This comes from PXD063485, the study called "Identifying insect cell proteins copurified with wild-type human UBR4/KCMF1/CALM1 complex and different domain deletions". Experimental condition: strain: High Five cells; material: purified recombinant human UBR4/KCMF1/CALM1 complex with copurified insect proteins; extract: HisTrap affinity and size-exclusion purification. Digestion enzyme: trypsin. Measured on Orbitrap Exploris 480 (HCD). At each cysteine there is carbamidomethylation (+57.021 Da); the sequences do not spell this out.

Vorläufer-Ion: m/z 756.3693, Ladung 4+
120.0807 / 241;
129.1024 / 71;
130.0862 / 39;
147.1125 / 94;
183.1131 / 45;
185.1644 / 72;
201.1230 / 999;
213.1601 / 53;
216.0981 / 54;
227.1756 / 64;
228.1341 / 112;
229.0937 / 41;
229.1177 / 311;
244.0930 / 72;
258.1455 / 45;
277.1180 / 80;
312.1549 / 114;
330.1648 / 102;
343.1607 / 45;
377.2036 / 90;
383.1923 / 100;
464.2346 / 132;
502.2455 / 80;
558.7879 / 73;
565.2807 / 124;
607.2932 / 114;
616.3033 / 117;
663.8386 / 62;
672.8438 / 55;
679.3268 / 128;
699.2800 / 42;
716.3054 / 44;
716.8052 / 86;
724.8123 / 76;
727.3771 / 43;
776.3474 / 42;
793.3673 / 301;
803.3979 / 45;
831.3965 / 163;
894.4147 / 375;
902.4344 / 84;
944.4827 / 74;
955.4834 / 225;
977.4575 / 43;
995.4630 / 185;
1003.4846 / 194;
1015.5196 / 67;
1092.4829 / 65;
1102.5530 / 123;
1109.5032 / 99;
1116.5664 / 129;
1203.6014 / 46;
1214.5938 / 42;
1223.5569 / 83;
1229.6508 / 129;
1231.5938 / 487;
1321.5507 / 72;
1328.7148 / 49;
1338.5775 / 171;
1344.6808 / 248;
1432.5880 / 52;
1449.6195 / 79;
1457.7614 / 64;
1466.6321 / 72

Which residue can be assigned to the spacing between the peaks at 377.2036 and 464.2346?
The gap amounts to 87.0310; the matching residue is serine (S) at residue mass 87.0320.

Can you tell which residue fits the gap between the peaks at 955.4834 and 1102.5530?
Gap of 147.0696 observed, consistent with residue mass 147.0684 for phenylalanine (F).

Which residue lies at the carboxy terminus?
Lysine, i.e. K.

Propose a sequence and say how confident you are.
DLTAPRATEFELLVQDNNTTNNTSTEK, probability 99%

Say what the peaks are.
{"imm(F)": 120.0807, "y1-H2O": 129.1024, "y1-NH3": 130.0862, "y1": 147.1125, "int LV-CO": 185.1644, "a2": 201.1230, "int LV": 213.1601, "int NT": 216.0981, "int LL": 227.1756, "int VQ": 228.1341, "int NN": 229.0937, "b2": 229.1177, "int QD": 244.0930, "y2-H2O": 258.1455, "int EF": 277.1180, "b3-H2O": 312.1549, "b3": 330.1648, "int VQD": 343.1607, "y3": 377.2036, "b4-H2O": 383.1923, "y4": 464.2346, "y5": 565.2807, "b11-H2O++": 607.2932, "b11++": 616.3033, "b12-H2O++": 663.8386, "b12++": 672.8438, "y6": 679.3268, "y13-H2O++": 724.8123, "y7-NH3": 776.3474, "y7": 793.3673, "y8": 894.4147, "b9": 955.4834, "y9-H2O": 977.4575, "y9": 995.4630, "y10-NH3": 1092.4829, "b10": 1102.5530, "y10": 1109.5032, "a11": 1203.6014, "y11": 1223.5569, "b11": 1231.5938, "y12-NH3": 1321.5507, "y12": 1338.5775, "b12": 1344.6808, "y13-NH3": 1449.6195, "b13": 1457.7614, "y13": 1466.6321}